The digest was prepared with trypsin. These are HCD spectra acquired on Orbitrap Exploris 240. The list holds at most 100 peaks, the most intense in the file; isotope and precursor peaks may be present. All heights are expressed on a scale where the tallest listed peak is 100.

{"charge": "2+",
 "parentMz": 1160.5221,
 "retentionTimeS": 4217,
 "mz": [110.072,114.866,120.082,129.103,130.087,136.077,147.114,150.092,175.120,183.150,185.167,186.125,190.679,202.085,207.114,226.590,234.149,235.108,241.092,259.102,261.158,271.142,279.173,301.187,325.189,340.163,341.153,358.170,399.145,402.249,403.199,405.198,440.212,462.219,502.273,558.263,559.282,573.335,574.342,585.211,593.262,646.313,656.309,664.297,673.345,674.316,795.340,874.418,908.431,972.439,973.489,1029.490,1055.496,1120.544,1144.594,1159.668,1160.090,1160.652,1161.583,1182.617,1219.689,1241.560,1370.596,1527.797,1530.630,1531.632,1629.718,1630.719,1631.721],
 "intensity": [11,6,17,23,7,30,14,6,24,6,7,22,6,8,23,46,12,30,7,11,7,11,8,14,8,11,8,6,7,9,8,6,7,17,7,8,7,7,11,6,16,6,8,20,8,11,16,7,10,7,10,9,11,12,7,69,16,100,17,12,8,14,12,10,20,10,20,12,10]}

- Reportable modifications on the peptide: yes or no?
  Yes, this peptide has carbamidomethylation on C9.

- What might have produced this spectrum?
  AYVGNSVVC(+57.02)EGEFLMAMGKEE
Assignment confidence: high, 99%

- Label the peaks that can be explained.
  120.082 [imm F]; 136.077 [imm Y]; 207.114 [a2]; 235.108 [b2]; 241.092 [int GNS-H2O]; 259.102 [int GNS]; 271.142 [int VGN]; 405.198 [y3]; 462.219 [y4]; 593.262 [y5]; 664.297 [y6]; 674.316 [b7-NH3]; 795.340 [y7]; 908.431 [y8]; 1055.496 [y9]; 1241.560 [y11]; 1370.596 [y12]; 1530.630 [y13]; 1531.632 [y13 13C]; 1629.718 [y14]; 1630.719 [y14 13C]; 1631.721 [y14 13C2]

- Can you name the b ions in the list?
  b2.

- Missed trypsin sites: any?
  The count is 1, after K19.

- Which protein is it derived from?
  3-hydroxyacyl-[acyl-carrier-protein] dehydratase (At5g10160, Q9LX13), residues 199 to 219.